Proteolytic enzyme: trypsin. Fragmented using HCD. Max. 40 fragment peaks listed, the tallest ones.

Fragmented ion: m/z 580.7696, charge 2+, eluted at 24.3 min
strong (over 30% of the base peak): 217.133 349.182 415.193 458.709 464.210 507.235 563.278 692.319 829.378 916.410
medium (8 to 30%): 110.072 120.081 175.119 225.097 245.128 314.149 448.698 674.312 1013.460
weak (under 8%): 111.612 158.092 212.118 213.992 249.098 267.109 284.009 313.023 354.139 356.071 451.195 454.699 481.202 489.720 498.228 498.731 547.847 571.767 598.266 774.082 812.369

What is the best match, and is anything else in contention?
FPSHEVDSSR
Match probability: 0.99

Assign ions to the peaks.
imm. H 110.072; imm. F 120.081; y1-NH3 158.092; y1 175.119; a2 217.133; internal SH 225.097; b2 245.128; internal HE-H2O 249.098; internal HE 267.109; b3-H2O 314.149; y3 349.182; internal SHE 354.139; y7++ 415.193; internal PSHE 451.195; y8++ 458.709; y4 464.210; internal HEVD 481.202; y9-H2O++ 498.228; y9-H2O++ iso1 498.731; y9++ 507.235; y5 563.278; precursor-H2O++ 571.767; b5 598.266; y6-H2O 674.312; y6 692.319; y7 829.378; y8 916.410; y9 1013.460

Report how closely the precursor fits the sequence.
The m/z should be 580.7702 in theory, so the error is -1.0 ppm.

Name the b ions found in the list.
b2 and b5.

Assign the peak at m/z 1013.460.
m/z 1013.460 is labelled y9, which refers to the last 9 residues (PSHEVDSSR), charge 1+.

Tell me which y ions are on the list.
y1, y3, y4, y5, y6, y7, y8 and y9.